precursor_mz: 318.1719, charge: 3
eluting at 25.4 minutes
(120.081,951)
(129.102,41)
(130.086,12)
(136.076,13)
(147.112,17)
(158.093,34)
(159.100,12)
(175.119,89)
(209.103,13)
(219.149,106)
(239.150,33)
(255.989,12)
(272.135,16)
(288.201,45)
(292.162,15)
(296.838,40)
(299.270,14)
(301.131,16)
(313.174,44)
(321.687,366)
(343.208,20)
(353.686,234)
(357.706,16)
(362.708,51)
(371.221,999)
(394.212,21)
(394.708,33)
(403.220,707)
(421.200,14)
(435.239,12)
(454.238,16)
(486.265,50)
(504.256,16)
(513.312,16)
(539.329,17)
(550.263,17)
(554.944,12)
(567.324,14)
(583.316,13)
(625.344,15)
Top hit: FVRDM[+15.9949]IR [high, 99%]
Mass error: -2.3 ppm
Intensity explained: 89%
Precursor neutral mass: 951.494 Da
Ions assigned:
120.081: Imm-F
158.093: y1-17
175.119: y1
219.149: a2
272.135: int RD
288.201: y2
296.838: prec-64(3+)
321.687: y5-64(2+)
353.686: y5(2+)
371.221: y6-64(2+)
394.212: y6-18(2+)
394.708: y6-17(2+)
403.220: y6(2+)
435.239: y3
486.265: y4-64
550.263: y4

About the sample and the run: Species sampled: Homo sapiens. Proteins were cut into peptides with trypsin. The fragmentation method was HCD.